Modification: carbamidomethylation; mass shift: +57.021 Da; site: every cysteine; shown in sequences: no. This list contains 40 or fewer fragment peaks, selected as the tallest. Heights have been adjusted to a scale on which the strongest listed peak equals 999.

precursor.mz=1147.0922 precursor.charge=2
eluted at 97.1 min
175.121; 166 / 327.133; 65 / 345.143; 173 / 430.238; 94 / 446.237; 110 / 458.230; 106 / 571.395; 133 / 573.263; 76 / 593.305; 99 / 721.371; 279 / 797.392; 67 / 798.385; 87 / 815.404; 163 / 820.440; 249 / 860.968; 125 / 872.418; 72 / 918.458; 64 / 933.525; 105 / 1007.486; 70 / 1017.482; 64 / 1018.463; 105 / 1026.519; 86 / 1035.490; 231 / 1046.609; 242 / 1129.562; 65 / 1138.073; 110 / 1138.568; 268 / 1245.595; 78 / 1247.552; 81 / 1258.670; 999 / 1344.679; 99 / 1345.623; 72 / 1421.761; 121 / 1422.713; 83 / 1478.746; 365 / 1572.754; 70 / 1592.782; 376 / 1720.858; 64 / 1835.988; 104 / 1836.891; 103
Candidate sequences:
1) GATDIDKNGYPDLIVGAFGVDR 0.99
Modified residues: none
Calculated mass: 2292.1386 Da
Cleavages seen: 14 of 21
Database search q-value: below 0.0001
Protein match: Integrin alpha-V (ITGAV, P06756)
Precursor neutral mass: 2292.170 Da
Order taken from the database: G1-D4, P11-D12, G16-A17, G19-D21
Matched peaks:
175.121: y1
327.133: b4-H2O
345.143: b4
446.237: y4
458.230: b5
573.263: b6
593.305: y5
721.371: y7
797.392: b8-H2O
798.385: b8-NH3
815.404: b8
820.440: y8
860.968: y16 2+
872.418: b9
918.458: y17 2+
933.525: y9
1007.486: a10
1017.482: b10-H2O
1018.463: b10-NH3
1035.490: b10
1046.609: y10
1138.073: parent-H2O 2+
1138.568: parent-NH3 2+
1247.552: b12
1258.670: y12
1421.761: y13
1478.746: y14
1592.782: y15

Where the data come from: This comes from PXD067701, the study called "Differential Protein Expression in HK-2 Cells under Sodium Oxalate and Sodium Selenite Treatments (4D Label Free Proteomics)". Taxonomy: Homo sapiens. Sample conditions: strain: HK-2; material: cells. The digestion used trypsin. Measured on Q Exactive (HCD).